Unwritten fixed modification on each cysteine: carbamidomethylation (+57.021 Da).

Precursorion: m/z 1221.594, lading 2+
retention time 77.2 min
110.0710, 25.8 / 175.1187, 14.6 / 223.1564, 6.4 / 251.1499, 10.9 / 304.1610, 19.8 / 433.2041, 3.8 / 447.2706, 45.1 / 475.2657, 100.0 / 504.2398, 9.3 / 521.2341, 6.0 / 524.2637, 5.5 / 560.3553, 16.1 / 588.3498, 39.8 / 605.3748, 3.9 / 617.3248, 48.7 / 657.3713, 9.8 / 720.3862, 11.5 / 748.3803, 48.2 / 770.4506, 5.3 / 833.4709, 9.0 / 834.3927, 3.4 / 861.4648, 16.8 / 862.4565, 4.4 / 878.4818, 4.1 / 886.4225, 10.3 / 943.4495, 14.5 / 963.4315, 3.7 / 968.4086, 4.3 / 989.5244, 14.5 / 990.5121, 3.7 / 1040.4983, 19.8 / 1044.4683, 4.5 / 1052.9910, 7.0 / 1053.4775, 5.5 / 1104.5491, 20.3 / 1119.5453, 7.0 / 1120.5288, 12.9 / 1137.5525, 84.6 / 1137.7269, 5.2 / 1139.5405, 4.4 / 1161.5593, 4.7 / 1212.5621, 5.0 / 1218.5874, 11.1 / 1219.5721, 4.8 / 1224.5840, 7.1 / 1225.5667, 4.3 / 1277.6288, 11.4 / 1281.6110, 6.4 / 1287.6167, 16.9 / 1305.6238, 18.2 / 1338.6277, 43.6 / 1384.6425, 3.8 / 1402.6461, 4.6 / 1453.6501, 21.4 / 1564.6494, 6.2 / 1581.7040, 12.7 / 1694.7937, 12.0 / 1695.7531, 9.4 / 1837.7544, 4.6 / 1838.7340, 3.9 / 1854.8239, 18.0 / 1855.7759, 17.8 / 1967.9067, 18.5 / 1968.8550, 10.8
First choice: [Gln->pyro-Glu]-QLLHLCLQDGGSPPGPGDLAEER
Estimated confidence: firm, 99%
PTMs: cyclisation to pyroglutamate on the N-terminus; Monoisotopic mass: 2441.1645 Da; Explained intensity: 86%; Backbone bonds with an ion: 18 of 22; Observed mass: 2441.173 Da
Identified fragments:
475.2657	b4+
1137.5525	y11+
617.3248	y5+
748.3803	b6+
447.2706	a4+
1338.6277	y14+
588.3498	b5+
110.0710	imm(H)
1453.6501	y15+
1104.5491	b9+
1040.4983	y10+
304.1610	y2+
1967.9067	y19+
1305.6238	b12+
1854.8239	y18+
1287.6167	b12-H2O+
861.4648	b7+
560.3553	a5+
175.1187	y1+
943.4495	y9+
989.5244	b8+
1120.5288	y11-NH3+
1581.7040	y16+
1694.7937	y17+
720.3862	a6+
1277.6288	a12+
1218.5874	b11+
251.1499	int LH
886.4225	y8+
504.2398	y4+
833.4709	a7+
1224.5840	y12+
1052.9910	y20++
1119.5453	y11-H2O+
1281.6110	y13+
223.1564	int LH-CO
521.2341	int PPGPGD
524.2637	int LHLC
1044.4683	y20-NH3++
433.2041	y3+

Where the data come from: Material from Homo sapiens was analysed. Conditions of this sample: clinical group: histologically normal; time: adult; material: B cells; extract: basic reversed-phase peptide fractionation; method: basic reversed-phase fractionation, LTQ Orbitrap Elite; fraction: 16. Protease used: trypsin. Acquired with HCD fragmentation.